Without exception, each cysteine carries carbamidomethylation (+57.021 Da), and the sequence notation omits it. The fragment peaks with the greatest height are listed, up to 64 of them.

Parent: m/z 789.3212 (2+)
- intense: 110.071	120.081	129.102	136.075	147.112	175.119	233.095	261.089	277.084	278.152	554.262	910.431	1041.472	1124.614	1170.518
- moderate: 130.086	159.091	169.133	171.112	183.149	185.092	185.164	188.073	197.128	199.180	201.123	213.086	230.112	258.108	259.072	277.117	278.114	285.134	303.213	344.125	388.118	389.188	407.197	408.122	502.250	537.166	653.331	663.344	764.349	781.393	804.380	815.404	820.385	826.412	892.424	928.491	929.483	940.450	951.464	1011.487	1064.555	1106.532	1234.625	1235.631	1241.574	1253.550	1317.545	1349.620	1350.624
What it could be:
- MEM[+15.9949]EMEQVFEMK (65%)
- M[+15.9949]EMEMEQVFEMK (35%)
Positional isomers that this scan does not fully resolve.
Source protein: Septin-7 (Septin7, O55131)
Position in protein: 352-363
Organism: Mus musculus
Labelled peaks under the best match: 120.081 is Imm-F; 129.102 is y1-H2O; 130.086 is y1-NH3; 147.112 is y1; 230.112 is EQ-CO internal; 233.095 is a2; 258.108 is EQ internal; 259.072 is EM[+15.9949]-H2O internal; 261.089 is b2; 277.084 is EM[+15.9949] internal; 277.117 is FE internal; 278.152 is y2; 344.125 is b3-CH4SO; 389.188 is y3-H2O; 407.197 is y3; 408.122 is b3; 537.166 is b4; 554.262 is y4; 653.331 is y5; 781.393 is y6; 892.424 is y7-H2O; 910.431 is y7; 1041.472 is y8; 1170.518 is y9; 1253.550 is y10-CH4SO; 1317.545 is y10

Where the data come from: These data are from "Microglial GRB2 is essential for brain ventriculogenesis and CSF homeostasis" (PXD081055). In terms of species, the sample is from Mus musculus. The digestion used trypsin. Instrument = Q Exactive Plus; fragmentation = HCD.